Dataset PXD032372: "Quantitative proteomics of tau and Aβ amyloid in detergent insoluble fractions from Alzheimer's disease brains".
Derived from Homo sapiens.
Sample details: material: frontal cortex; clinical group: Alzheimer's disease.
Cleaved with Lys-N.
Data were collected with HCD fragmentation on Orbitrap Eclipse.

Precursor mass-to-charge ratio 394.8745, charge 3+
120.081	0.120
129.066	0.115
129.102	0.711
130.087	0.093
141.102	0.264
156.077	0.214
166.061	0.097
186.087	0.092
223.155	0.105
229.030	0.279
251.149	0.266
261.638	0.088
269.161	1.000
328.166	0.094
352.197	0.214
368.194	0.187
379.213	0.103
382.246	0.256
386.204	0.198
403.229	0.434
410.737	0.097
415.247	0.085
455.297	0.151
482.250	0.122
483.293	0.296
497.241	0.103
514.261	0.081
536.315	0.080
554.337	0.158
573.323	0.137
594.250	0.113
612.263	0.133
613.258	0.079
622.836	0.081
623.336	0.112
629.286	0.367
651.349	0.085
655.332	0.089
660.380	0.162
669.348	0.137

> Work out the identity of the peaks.
y2 +HL: 269.161
y3 +I: 382.246
y4 +T: 483.293
y5 +A: 554.337
y6 +D: 669.348
b4: 386.204
b5 +Q: 514.261
b6 +D: 629.286
y2-H2O: 251.149
y5-H2O: 536.315
y6-H2O: 651.349
b3-H2O²⁺: 120.081
b4-H2O: 368.194
b5-NH3: 497.241
b6-NH3: 612.263
int AG: 129.066
int TIH: 352.197

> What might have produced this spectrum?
{"KAGEQDATIHL": "secure"}